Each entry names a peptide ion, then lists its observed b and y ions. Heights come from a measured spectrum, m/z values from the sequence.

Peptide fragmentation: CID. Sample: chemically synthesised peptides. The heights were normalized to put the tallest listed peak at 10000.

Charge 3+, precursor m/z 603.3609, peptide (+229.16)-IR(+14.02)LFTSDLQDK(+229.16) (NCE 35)
257.19;100 (b2^2+)
313.73;100 (b3^2+)
343.25;200 (b1)
376.28;2800 (y1)
387.27;100 (b4^2+)
424.24;200 (y5^2+)
437.79;100 (b5^2+)
467.76;300 (y6^2+)
481.31;300 (b6^2+)
491.30;1899 (y2)
513.37;300 (b2)
518.28;100 (y7^2+)
538.82;10000 (b7^2+)
591.81;300 (y8^2+)
595.36;700 (b8^2+)
619.36;1400 (y3)
659.39;1899 (b9^2+)
716.90;3201 (b10^2+)
732.45;2500 (y4)
733.41;900 (y10^2+)
847.47;200 (y5)
934.50;200 (y6)
1035.55;100 (y7)
1076.63;400 (b7)
1189.71;200 (b8)

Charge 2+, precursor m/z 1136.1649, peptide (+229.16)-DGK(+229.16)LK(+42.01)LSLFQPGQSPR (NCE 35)
345.20;300 (b1)
544.28;100 (y5)
641.34;1600 (y6)
678.44;100 (b8^2+)
751.97;600 (b9^2+)
759.48;700 (b3)
769.40;600 (y7)
816.00;300 (b10^2+)
872.56;700 (b4)
916.46;600 (y8)
935.56;200 (y14^2+)
957.07;900 (b13^2+)
964.07;10000 (y15^2+)
1000.58;300 (b14^2+)
1029.55;500 (y9)
1042.67;1200 (b5)
1049.11;300 (b15^2+)
1116.58;1000 (y10)
1155.75;800 (b6)
1229.66;800 (y11)
1242.78;400 (b7)
1355.87;500 (b8)
1399.77;700 (y12)
1502.93;600 (b9)
1512.85;400 (y13)
1630.99;1100 (b10)
1785.07;100 (b12)
1927.13;300 (y15)

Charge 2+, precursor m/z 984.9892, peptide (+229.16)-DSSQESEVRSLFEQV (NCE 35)
345.20;3181 (b1)
432.23;909 (b2)
489.27;152 (y8^2+)
519.26;909 (b3)
522.26;152 (y4)
624.31;1364 (b9^2+)
647.32;2273 (b4)
667.82;757 (b10^2+)
722.37;152 (y6)
724.36;1364 (b11^2+)
769.38;454 (y13^2+)
776.36;5908 (b5)
797.90;4395 (b12^2+)
812.89;303 (y14^2+)
862.42;10000 (b13^2+)
863.39;8486 (b6)
878.47;4092 (y7)
926.45;6514 (b14^2+)
977.54;606 (y8)
992.44;6362 (b7)
1091.51;2576 (b8)
1106.58;909 (y9)
1193.62;5454 (y10)
1247.61;909 (b9)
1322.66;1515 (y11)
1334.64;454 (b10)
1447.72;606 (b11)
1450.72;757 (y12)
1537.75;1212 (y13)
1594.79;757 (b12)
1624.78;4546 (y14)
1723.83;757 (b13)

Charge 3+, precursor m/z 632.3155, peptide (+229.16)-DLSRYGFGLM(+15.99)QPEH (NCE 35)
345.20;260 (b1)
382.17;909 (y3)
458.28;130 (b2)
545.31;260 (b3)
563.30;260 (b8^2+)
597.77;260 (y10^2+)
619.84;1559 (b9^2+)
693.36;1299 (b10^2+)
719.33;260 (y12^2+)
757.39;4026 (b11^2+)
770.35;130 (y6)
775.87;390 (y13^2+)
805.91;130 (b12^2+)
827.37;130 (y7)
870.43;10000 (b13^2+)

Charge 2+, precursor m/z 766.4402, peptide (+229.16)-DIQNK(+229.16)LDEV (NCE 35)
345.20;600 (b1)
458.28;200 (b2)
529.32;700 (b5^2+)
586.34;1400 (b3)
594.35;300 (y8^2+)
643.38;10000 (b7^2+)
700.38;200 (b4)
707.90;3000 (b8^2+)
832.50;200 (y5)
946.54;300 (y6)
1057.64;200 (b5)
1074.60;200 (y7)
1187.68;500 (y8)

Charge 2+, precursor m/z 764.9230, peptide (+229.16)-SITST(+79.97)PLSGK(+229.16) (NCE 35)
317.20;200 (b1)
376.28;400 (y1)
430.29;500 (b2)
433.30;700 (y2)
520.33;700 (y3)
531.33;600 (b3)
618.37;500 (b4)
633.41;100 (y4)
730.47;10000 (y5)
799.38;200 (b5)
911.48;100 (y6)
998.51;200 (y7)
1009.52;400 (b7)
1099.56;300 (y8)
1153.57;100 (b9)

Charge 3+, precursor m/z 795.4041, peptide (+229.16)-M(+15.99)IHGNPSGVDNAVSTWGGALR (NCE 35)
288.20;323 (y2)
359.24;968 (y3)
377.21;806 (b1)
399.71;2258 (b5^2+)
416.26;1290 (y4)
448.24;645 (b6^2+)
473.28;3386 (y5)
490.29;645 (b2)
491.75;484 (b7^2+)
509.28;323 (y10^2+)
520.26;1290 (b8^2+)
566.30;323 (y11^2+)
569.80;1774 (b9^2+)
623.81;645 (y12^2+)
627.35;4355 (b3)
659.36;2903 (y6)
673.35;645 (y13^2+)
684.37;3547 (b4)
701.86;323 (y14^2+)
719.85;10000 (b12^2+)
745.37;806 (y15^2+)
760.41;5806 (y7)
769.39;9194 (b13^2+)
798.41;484 (b5)
812.90;1451 (b14^2+)
847.44;9839 (y8)
850.92;645 (y17^2+)
863.42;1129 (b15^2+)
879.43;484 (y18^2+)
895.47;323 (b6)
946.51;4033 (y9)
947.96;1129 (y19^2+)
956.46;1290 (b16^2+)
982.50;323 (b7)
984.98;1451 (b17^2+)
1004.50;1290 (y20^2+)
1013.49;484 (b18^2+)
1017.55;2742 (y10)
1039.52;323 (b8)
1049.00;484 (b19^2+)
1105.55;2097 (b20^2+)
1131.59;2258 (y11)
1138.59;161 (b9)
1246.62;1936 (y12)
1345.69;161 (y13)
1402.71;645 (y14)

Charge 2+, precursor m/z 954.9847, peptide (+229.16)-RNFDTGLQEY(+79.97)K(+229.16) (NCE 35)
376.28;700 (y1)
386.27;700 (b1)
500.31;300 (b2)
619.31;1600 (y2)
647.38;600 (b3)
748.35;200 (y3)
762.41;10000 (b4)
767.35;100 (b10^2+)
863.46;400 (b5)
876.41;1500 (y4)
920.48;300 (b6)
989.49;400 (y5)
1033.56;700 (b7)
1046.51;1000 (y6)
1147.56;8198 (y7)
1161.62;600 (b8)
1262.59;600 (y8)
1290.66;1300 (b9)
1409.66;400 (y9)
1523.70;500 (y10)
1533.69;300 (b10)

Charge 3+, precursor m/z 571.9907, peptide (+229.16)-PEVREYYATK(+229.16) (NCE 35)
356.22;625 (b4^2+)
376.28;1250 (y1)
420.74;625 (b5^2+)
456.27;3438 (b2)
477.32;1875 (y2)
502.27;625 (b6^2+)
548.36;2188 (y3)
555.33;938 (b3)
583.81;312 (b7^2+)
619.32;312 (b8^2+)
629.85;10000 (y8^2+)
669.85;625 (b9^2+)
694.37;625 (y9^2+)
711.42;1250 (y4)
874.49;625 (y5)
1003.54;625 (b6)

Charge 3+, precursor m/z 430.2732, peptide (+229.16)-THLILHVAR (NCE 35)
175.12;1100 (y1)
234.64;800 (b2^2+)
241.65;4099 (y4^2+)
246.16;1200 (y2)
291.18;4900 (b3^2+)
298.19;3899 (y5^2+)
331.22;200 (b1)
345.22;3999 (y3)
347.73;6001 (b4^2+)
354.73;2400 (y6^2+)
404.27;3201 (b5^2+)
411.27;1700 (y7^2+)
468.28;7300 (b2)
472.80;2000 (b6^2+)
479.80;200 (y8^2+)
482.28;9199 (y4)
522.33;900 (b7^2+)
557.85;700 (b8^2+)
581.36;6099 (b3)
595.37;10000 (y5)
694.44;2700 (b4)
708.45;2200 (y6)
807.53;1600 (b5)
821.54;100 (y7)

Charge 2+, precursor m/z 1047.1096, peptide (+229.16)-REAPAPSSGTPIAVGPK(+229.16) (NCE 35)
376.28;1892 (y1)
386.27;1081 (b1)
473.33;3513 (y2)
515.31;1081 (b2)
530.35;10000 (y3)
541.79;676 (b9^2+)
586.35;676 (b3)
592.32;135 (b10^2+)
629.42;2837 (y4)
683.40;676 (b4)
697.39;676 (b12^2+)
700.46;3918 (y5)
732.90;1351 (b13^2+)
754.44;2162 (b5)
782.44;1081 (b14^2+)
810.95;1216 (b15^2+)
813.54;135 (y6)
851.49;270 (b6)
859.48;405 (b16^2+)
910.59;5000 (y7)
938.53;811 (b7)
1011.64;2837 (y8)
1025.56;9458 (b8)
1068.66;811 (y9)
1082.58;676 (b9)
1155.69;1757 (y10)
1183.63;2568 (b10)
1242.73;135 (y11)
1280.68;270 (b11)
1339.78;3784 (y12)
1393.76;2028 (b12)
1464.80;3108 (b13)
1507.87;2162 (y14)
1563.87;9731 (b14)
1578.91;2028 (y15)
1620.89;4055 (b15)
1707.95;405 (y16)
1717.94;540 (b16)

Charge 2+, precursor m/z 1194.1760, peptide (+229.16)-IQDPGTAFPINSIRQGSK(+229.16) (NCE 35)
376.28;200 (y1)
471.31;400 (b2)
586.34;4399 (b3)
664.90;200 (y10^2+)
738.43;100 (y11^2+)
773.95;100 (y12^2+)
804.49;200 (y5)
901.51;10000 (y15^2+)
912.50;300 (b7)
959.02;200 (y16^2+)
1004.60;200 (y7)
1006.54;100 (b17^2+)
1023.05;100 (y17^2+)
1059.57;600 (b8)
1118.65;200 (y8)
1269.70;100 (b10)
1328.78;1200 (y10)
1470.78;100 (b12)
1475.85;500 (y11)
1546.89;200 (y12)
1647.94;300 (y13)
1739.96;300 (b14)
1802.01;7002 (y15)
1868.02;200 (b15)
1917.04;100 (y16)

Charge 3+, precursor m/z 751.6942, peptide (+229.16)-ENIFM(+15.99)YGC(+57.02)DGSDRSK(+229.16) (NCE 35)
310.21;2222 (y3^2+)
439.75;10000 (y6^2+)
733.41;2222 (b4)
1375.59;2222 (b9)

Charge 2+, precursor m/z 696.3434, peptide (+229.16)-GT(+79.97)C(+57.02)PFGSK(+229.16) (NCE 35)
287.19;500 (b1)
376.28;600 (y1)
463.31;400 (y2)
468.21;1899 (b2)
520.33;700 (y3)
553.25;100 (y7^2+)
628.24;700 (b3)
667.40;500 (y4)
764.45;4399 (y5)
872.36;300 (b5)
924.48;10000 (y6)
929.38;200 (b6)
1016.41;100 (b7)